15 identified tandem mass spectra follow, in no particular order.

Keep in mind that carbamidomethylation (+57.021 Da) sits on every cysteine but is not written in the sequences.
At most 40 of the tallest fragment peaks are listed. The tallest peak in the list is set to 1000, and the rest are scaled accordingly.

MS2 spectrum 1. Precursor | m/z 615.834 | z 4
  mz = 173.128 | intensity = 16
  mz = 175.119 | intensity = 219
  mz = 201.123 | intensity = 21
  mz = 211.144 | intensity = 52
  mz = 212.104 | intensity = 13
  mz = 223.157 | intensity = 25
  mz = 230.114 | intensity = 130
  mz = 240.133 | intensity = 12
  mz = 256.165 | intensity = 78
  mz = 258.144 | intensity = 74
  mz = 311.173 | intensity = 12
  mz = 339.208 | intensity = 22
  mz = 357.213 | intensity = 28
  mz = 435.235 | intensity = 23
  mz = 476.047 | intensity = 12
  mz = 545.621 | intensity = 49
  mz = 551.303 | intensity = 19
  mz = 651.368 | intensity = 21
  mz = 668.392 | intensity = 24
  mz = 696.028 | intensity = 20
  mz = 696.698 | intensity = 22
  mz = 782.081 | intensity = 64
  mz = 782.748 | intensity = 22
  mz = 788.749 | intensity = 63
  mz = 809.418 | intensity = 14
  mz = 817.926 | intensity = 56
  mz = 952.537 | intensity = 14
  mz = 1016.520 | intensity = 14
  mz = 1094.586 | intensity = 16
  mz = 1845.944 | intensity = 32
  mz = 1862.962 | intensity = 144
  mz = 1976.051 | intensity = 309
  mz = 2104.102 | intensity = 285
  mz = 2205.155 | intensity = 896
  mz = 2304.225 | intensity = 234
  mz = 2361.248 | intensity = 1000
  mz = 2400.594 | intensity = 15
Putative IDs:
* VGVTQLLDRTNYMSTISHLRR (confidence 0.90)
Identified fragments:
175.119,y1
668.392,y5
817.926,y13++
545.621,y13+++
1862.962,y15
1976.051,y16
2104.102,y17
2205.155,y18
2304.225,y19
2361.248,y20
256.165,b3
357.213,b4
651.368,y5-NH3
952.537,y8-NH3
809.418,y13-NH3++
1845.944,y15-NH3
339.208,b4-H2O
173.128,internal-VT-CO
201.123,internal-VT
212.104,internal-TQ-H2O
230.114,internal-TQ
240.133,internal-GVT-H2O
258.144,internal-GVT

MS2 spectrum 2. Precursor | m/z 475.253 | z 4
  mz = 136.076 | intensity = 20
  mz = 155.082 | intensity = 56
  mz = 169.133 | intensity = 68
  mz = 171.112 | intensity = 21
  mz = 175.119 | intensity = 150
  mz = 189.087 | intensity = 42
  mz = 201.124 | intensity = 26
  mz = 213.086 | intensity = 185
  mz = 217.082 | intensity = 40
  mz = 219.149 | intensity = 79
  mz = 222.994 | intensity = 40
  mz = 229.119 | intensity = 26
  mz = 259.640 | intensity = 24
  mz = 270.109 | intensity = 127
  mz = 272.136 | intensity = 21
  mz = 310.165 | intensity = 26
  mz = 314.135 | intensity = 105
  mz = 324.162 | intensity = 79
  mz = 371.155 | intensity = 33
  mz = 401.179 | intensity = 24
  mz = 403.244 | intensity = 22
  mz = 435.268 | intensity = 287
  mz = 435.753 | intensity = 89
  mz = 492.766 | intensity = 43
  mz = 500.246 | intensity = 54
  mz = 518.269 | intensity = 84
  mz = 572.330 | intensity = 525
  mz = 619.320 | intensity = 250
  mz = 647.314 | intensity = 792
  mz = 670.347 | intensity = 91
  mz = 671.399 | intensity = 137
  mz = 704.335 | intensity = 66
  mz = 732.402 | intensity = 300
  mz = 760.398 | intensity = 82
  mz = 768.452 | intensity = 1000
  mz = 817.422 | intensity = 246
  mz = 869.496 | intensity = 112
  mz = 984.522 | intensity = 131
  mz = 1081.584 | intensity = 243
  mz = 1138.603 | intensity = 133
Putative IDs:
* FVRDELGPDTPVHFLR (confidence 0.99)
Identified fragments:
175.119,y1
435.268,y3
572.330,y4
671.399,y5
768.452,y6
869.496,y7
984.522,y8
492.766,y8++
1081.584,y9
1138.603,y10
403.244,b3
518.269,b4
259.640,b4++
647.314,b5
324.162,b5++
760.398,b6
817.422,b7
219.149,a2
619.320,a5
732.402,a6
155.082,internal-GP
171.112,internal-LG
189.087,internal-DT-CO
213.086,internal-PD
217.082,internal-DT
270.109,internal-GPD
272.136,internal-RD
314.135,internal-PDT
371.155,internal-GPDT
401.179,internal-RDE
500.246,internal-VRDE

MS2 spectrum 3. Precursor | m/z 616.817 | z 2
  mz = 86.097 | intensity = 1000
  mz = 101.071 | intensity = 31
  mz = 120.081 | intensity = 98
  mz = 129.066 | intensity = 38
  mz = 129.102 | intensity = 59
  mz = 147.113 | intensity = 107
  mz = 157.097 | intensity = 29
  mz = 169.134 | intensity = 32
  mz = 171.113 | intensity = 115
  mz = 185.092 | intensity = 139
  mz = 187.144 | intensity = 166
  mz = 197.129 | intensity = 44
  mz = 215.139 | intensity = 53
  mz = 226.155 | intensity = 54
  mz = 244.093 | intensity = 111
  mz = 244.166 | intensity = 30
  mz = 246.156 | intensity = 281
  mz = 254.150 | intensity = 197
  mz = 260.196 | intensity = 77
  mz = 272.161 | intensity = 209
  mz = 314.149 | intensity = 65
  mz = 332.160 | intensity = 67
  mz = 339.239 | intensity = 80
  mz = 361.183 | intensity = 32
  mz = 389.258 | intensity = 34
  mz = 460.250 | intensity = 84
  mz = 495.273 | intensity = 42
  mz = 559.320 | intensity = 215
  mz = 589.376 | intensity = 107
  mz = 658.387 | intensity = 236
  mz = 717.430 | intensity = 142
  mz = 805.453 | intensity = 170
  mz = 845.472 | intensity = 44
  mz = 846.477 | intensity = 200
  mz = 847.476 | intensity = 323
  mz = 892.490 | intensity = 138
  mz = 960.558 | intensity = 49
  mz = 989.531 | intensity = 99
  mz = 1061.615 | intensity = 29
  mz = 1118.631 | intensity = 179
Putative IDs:
* AGDPSFVVVDAR (confidence 0.99)
Identified fragments:
246.156,y2
361.183,y3
460.250,y4
559.320,y5
658.387,y6
805.453,y7
892.490,y8
495.273,y9++
129.066,b2
244.093,b3
101.071,a2
314.149,internal-PSF-H2O
332.160,internal-PSF
120.081,immonium F

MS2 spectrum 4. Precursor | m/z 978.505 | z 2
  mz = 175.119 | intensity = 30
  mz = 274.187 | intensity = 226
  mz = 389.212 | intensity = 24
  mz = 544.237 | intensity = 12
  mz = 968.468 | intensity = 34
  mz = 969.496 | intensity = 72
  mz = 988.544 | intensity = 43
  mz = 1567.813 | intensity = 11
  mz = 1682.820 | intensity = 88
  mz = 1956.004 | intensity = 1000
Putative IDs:
* EEREPLVDVIKGSDDVR (confidence 0.90)
Identified fragments:
175.119,y1
274.187,y2
389.212,y3
988.544,y9
544.237,b4
968.468,b8
1682.820,b15
969.496,prec-H2O++
1956.004,prec

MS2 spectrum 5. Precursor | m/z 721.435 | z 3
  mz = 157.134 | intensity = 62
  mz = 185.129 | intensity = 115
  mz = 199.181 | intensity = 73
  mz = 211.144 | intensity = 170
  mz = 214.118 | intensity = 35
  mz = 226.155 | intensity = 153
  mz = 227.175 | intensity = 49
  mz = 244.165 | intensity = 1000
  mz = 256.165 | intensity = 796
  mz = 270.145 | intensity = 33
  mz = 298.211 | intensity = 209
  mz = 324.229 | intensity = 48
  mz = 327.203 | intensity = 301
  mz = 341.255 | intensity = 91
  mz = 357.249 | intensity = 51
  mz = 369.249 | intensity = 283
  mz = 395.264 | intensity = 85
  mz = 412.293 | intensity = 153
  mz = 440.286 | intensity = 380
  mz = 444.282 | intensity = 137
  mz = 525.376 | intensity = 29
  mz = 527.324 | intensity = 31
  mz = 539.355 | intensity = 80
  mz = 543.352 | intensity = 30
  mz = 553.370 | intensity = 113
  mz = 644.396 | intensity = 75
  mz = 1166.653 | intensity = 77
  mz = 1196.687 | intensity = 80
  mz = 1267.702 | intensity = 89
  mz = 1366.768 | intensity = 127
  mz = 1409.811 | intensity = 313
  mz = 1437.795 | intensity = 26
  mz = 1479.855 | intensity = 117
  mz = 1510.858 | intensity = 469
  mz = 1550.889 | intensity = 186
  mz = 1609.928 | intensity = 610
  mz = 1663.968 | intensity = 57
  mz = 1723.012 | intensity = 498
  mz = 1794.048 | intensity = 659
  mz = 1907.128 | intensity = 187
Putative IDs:
* AALLALVTGRPVEQVTVSLPK (confidence 0.99)
Identified fragments:
244.165,y2
357.249,y3
444.282,y4
543.352,y5
644.396,y6
1196.687,y11
1409.811,y13
1510.858,y14
1609.928,y15
1723.012,y16
1794.048,y17
1907.128,y18
256.165,b3
369.249,b4
440.286,b5
553.370,b6
226.155,y2-H2O
341.255,a4
412.293,a5
525.376,a6
157.134,internal-AL-CO
185.129,internal-AL
199.181,internal-LL-CO
211.144,internal-LP
227.175,internal-LL
298.211,internal-ALL

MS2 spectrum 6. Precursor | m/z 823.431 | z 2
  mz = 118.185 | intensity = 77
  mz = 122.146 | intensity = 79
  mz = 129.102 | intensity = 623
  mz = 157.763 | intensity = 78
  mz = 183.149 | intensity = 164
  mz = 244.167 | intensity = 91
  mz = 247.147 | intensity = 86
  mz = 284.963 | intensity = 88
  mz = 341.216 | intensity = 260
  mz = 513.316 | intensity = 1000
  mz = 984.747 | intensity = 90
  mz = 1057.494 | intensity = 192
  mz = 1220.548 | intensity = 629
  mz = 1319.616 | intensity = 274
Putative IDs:
* KVVVYGEQDDPAVAR (confidence 0.90)
Identified fragments:
513.316,y5
1057.494,y10
1220.548,y11
1319.616,y12

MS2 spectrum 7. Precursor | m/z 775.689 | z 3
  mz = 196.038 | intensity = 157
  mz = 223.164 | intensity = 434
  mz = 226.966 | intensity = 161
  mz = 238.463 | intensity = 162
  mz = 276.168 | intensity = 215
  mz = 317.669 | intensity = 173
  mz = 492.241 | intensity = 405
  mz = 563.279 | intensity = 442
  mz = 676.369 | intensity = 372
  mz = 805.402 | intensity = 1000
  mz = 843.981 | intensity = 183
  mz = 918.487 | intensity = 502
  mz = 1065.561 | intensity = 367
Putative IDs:
* MDGSDDPAEAASLFLELASETR (confidence 0.90)
Identified fragments:
276.168,y2
492.241,y4
563.279,y5
676.369,y6
805.402,y7
918.487,y8
1065.561,y9

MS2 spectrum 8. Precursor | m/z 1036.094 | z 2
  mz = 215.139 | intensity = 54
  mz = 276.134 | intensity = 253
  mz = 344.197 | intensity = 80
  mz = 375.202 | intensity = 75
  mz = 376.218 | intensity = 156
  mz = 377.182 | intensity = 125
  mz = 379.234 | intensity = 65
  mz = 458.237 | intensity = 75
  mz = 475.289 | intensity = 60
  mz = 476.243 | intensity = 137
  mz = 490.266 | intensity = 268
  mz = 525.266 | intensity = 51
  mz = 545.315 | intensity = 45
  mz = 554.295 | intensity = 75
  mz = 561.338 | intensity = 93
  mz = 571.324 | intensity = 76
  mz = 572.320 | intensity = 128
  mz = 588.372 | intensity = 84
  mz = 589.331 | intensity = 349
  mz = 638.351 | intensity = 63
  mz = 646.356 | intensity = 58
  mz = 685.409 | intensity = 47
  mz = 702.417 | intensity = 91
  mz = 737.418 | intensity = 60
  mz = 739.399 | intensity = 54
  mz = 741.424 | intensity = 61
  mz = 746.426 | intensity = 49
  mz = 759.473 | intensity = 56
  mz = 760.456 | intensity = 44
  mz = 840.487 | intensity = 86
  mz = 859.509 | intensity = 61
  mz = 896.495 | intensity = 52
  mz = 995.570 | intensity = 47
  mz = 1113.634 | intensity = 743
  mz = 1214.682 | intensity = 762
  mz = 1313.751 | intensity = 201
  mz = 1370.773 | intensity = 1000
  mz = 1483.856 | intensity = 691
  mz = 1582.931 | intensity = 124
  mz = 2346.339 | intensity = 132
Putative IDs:
* LTFQVIGVTPAADAVLVTQK (confidence 0.90)
Identified fragments:
376.218,y3
475.289,y4
588.372,y5
215.139,b2
490.266,b4
589.331,b5
702.417,b6
344.197,b3-H2O
571.324,b5-H2O
741.424,b7-H2O
840.487,b8-H2O
561.338,a5
375.202,internal-FQV
377.182,internal-TFQ
525.266,internal-PAADAV

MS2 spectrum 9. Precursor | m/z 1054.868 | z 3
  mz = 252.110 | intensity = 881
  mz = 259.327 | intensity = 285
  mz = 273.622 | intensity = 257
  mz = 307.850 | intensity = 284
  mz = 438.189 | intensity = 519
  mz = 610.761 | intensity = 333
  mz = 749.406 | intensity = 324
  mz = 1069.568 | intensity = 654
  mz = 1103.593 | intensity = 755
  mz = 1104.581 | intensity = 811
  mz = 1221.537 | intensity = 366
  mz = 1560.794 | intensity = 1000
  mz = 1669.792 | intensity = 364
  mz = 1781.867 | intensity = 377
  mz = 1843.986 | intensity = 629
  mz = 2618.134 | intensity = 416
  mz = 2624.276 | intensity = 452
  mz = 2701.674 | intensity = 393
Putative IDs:
* GHGWIDYDYLVVALGSELAPEKIEGFAGR (confidence 0.90)
Identified fragments:
749.406,y7
1103.593,y10
1560.794,y15
1843.986,y18
252.110,b3
438.189,b4
610.761,b10++

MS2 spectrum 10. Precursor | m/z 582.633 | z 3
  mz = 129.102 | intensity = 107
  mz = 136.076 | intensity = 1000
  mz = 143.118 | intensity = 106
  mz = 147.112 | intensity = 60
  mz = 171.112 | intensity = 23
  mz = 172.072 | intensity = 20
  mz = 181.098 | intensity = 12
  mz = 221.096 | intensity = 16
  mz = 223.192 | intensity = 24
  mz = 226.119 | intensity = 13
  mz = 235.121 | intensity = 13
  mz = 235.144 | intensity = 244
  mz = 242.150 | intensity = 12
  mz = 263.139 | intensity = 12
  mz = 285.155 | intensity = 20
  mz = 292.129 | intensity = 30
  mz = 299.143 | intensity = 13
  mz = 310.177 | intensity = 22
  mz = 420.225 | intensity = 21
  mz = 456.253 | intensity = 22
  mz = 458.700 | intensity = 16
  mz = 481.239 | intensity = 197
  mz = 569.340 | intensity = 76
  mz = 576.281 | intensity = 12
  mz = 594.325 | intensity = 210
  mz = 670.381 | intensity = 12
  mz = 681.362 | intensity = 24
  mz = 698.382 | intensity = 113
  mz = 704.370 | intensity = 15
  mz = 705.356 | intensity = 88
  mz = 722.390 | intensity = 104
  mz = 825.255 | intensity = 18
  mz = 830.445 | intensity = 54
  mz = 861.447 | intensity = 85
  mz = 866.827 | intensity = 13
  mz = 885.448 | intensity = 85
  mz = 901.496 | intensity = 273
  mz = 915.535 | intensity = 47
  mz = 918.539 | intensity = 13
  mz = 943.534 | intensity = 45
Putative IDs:
* KNGVGIEYYQLGNYK (confidence 0.99)
Identified fragments:
147.112,y1
310.177,y2
481.239,y4
594.325,y5
722.390,y6
885.448,y7
456.253,b5
569.340,b6
698.382,b7
861.447,b8
129.102,y1-H2O
705.356,y6-NH3
226.119,b2-NH3
681.362,b7-NH3
143.118,internal-GI-CO
171.112,internal-GI
172.072,internal-NG
242.150,internal-QL
285.155,internal-LGN
292.129,internal-YQ
136.076,immonium Y

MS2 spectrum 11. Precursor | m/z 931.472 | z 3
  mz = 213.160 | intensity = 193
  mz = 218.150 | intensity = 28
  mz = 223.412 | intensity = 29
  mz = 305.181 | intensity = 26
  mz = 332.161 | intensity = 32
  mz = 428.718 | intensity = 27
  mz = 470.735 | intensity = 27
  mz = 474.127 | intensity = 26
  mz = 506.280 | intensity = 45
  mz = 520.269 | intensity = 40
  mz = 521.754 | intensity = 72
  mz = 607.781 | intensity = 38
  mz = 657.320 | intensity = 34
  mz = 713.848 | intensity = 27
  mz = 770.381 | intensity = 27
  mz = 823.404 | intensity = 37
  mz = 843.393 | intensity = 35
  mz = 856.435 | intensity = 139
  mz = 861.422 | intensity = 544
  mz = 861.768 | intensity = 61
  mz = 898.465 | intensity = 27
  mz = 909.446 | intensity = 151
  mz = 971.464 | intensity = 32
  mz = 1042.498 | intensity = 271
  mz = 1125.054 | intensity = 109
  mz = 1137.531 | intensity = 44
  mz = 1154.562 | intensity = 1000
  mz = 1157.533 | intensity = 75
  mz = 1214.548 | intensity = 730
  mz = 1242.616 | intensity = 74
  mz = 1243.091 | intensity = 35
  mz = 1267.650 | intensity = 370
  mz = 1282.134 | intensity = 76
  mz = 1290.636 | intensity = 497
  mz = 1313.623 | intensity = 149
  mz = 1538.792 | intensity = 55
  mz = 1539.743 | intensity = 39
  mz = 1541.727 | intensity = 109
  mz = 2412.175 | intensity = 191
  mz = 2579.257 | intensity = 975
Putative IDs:
* VIPAYGSPRNPVDIVGDADYNRFEK (confidence 0.90)
Identified fragments:
856.435,y6
428.718,y6++
971.464,y7
1042.498,y8
521.754,y8++
1157.533,y9
1214.548,y10
607.781,y10++
1313.623,y11
657.320,y11++
713.848,y12++
1541.727,y13
1125.054,y20++
2412.175,y21
1290.636,y23++
213.160,b2
1282.134,y23-NH3++
332.161,internal-PAY

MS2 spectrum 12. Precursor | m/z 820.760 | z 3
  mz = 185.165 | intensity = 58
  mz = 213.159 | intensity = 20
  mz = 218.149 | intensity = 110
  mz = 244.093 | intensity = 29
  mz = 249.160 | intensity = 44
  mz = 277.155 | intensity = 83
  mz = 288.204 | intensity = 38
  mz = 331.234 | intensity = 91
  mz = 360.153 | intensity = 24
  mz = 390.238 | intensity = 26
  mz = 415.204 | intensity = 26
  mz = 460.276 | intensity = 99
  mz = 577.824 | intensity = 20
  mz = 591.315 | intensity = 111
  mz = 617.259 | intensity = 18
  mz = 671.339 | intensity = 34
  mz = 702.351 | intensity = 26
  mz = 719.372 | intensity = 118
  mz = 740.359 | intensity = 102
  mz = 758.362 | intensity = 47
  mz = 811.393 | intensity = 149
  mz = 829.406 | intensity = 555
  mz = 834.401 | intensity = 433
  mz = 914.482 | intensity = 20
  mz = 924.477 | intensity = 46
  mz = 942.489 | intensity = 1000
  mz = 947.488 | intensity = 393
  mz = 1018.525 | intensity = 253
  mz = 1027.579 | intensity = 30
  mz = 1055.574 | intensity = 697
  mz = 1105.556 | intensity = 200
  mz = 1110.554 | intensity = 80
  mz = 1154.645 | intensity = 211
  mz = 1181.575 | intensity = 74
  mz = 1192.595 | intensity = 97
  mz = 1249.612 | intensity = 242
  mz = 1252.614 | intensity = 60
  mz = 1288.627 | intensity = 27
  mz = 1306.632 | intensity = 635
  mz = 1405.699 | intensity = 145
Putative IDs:
* KVEDAGASAILVGGSSAIDQMELAK (confidence 0.99)
Identified fragments:
218.149,y2
331.234,y3
460.276,y4
591.315,y5
719.372,y6
834.401,y7
947.488,y8
1018.525,y9
1105.556,y10
1192.595,y11
1249.612,y12
1306.632,y13
1405.699,y14
671.339,b7
758.362,b8
829.406,b9
415.204,b9++
942.489,b10
1055.574,b11
1154.645,b12
577.824,b12++
702.351,y6-NH3
1288.627,y13-H2O
740.359,b8-H2O
811.393,b9-H2O
924.477,b10-H2O
1027.579,a11
185.165,internal-LV-CO
213.159,internal-LV
244.093,internal-DQ

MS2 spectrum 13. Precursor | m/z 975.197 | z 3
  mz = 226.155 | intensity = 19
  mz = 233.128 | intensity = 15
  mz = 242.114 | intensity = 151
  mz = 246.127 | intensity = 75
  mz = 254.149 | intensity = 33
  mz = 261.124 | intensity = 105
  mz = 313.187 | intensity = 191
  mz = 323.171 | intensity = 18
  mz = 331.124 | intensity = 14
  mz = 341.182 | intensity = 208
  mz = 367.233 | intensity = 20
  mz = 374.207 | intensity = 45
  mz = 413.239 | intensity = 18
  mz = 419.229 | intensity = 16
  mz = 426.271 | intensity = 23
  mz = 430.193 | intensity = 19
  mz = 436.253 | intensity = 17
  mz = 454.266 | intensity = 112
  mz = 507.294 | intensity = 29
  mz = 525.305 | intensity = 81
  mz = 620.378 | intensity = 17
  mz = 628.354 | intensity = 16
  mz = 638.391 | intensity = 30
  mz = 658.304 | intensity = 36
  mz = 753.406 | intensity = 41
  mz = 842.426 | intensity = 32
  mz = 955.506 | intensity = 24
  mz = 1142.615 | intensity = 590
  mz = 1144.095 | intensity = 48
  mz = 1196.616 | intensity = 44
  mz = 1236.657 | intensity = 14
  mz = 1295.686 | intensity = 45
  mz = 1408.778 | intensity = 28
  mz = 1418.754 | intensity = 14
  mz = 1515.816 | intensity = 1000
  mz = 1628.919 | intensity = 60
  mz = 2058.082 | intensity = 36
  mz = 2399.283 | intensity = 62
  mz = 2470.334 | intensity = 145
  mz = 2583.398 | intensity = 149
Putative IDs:
* SPGVIALDITDNVIPYIPKEEEKVQR (confidence 0.99)
Identified fragments:
1142.615,y9
628.354,y10++
1418.754,y11
1515.816,y12
1628.919,y13
2058.082,y17
2399.283,y20
2470.334,y21
2583.398,y22
242.114,b3
341.182,b4
454.266,b5
525.305,b6
638.391,b7
753.406,b8
1196.616,b12
1295.686,b13
1408.778,b14
323.171,b4-H2O
436.253,b5-H2O
507.294,b6-H2O
620.378,b7-H2O
313.187,a4
426.271,a5
226.155,internal-PK
233.128,internal-PY-CO
254.149,internal-PGV
261.124,internal-PY
331.124,internal-TDN
367.233,internal-PGVI
374.207,internal-IPY
413.239,internal-IALD
430.193,internal-TDNV

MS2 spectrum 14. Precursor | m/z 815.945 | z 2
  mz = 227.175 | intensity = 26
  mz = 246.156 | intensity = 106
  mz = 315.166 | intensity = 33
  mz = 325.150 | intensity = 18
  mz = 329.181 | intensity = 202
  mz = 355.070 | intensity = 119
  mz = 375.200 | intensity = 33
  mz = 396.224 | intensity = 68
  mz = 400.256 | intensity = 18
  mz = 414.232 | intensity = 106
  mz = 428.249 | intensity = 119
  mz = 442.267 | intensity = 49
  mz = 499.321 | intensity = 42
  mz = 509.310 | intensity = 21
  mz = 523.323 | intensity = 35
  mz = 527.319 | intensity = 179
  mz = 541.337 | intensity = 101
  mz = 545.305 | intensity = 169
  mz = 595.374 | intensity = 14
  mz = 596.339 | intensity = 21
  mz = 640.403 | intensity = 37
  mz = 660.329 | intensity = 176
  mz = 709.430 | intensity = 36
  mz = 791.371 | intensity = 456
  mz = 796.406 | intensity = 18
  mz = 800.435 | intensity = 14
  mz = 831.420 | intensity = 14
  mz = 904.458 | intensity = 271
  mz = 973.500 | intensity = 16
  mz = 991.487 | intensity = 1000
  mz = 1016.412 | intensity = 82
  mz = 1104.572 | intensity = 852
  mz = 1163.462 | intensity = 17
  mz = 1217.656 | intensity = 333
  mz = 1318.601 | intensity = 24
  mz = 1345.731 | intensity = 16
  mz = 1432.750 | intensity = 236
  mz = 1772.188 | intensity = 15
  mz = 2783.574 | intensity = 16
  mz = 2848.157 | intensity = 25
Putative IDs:
* VVSQLLSLMDGLEAR (confidence 0.99)
Identified fragments:
246.156,y2
375.200,y3
545.305,y5
660.329,y6
791.371,y7
904.458,y8
991.487,y9
1104.572,y10
1217.656,y11
1432.750,y13
414.232,b4
527.319,b5
640.403,b6
396.224,b4-H2O
509.310,b5-H2O
709.430,b7-H2O
499.321,a5
227.175,internal-LL
315.166,internal-VSQ
329.181,internal-SQL
428.249,internal-VSQL
442.267,internal-SQLL

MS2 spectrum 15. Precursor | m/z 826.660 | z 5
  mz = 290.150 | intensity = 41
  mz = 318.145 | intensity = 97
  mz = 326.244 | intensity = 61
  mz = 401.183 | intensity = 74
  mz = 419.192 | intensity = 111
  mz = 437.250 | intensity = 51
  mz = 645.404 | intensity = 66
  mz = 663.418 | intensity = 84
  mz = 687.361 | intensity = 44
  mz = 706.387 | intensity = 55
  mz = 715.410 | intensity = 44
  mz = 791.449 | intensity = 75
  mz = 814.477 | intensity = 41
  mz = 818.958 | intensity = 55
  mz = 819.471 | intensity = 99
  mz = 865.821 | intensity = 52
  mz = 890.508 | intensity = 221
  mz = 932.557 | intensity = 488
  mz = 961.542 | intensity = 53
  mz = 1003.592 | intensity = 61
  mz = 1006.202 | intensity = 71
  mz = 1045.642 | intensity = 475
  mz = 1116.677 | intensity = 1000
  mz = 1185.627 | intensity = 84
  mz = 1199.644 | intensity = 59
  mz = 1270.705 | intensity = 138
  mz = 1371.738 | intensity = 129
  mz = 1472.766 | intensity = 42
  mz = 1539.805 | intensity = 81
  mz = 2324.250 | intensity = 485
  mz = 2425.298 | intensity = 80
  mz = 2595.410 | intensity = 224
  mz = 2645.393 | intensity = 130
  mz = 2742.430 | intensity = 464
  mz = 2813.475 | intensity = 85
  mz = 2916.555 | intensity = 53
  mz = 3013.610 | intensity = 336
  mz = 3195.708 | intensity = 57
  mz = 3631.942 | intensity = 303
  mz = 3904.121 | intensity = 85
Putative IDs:
* IIVISHPTAIAPGYTPVLHAHTAQVAATISHFVSKIDPR (confidence 0.90)
Identified fragments:
715.410,y6
814.477,y7
961.542,y8
1185.627,y10
2595.410,y24
865.821,y24+++
2916.555,y27
3013.610,y28
326.244,b3
663.418,b6
932.557,b9
1045.642,b10
1116.677,b11
645.404,b6-H2O
318.145,internal-PGY
419.192,internal-PGYT
437.250,internal-VISH

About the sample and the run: The sample was sourced from Nitrososphaera viennensis EN76. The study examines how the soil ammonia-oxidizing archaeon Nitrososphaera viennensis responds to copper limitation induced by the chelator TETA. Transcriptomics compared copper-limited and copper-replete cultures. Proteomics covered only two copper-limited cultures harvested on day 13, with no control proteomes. Proteins were cut into peptides with trypsin. Tandem mass spectra were obtained on Q Exactive Plus. These are deconvoluted peaks, so an ion of higher charge, the precursor included, can appear at its 1+ m/z.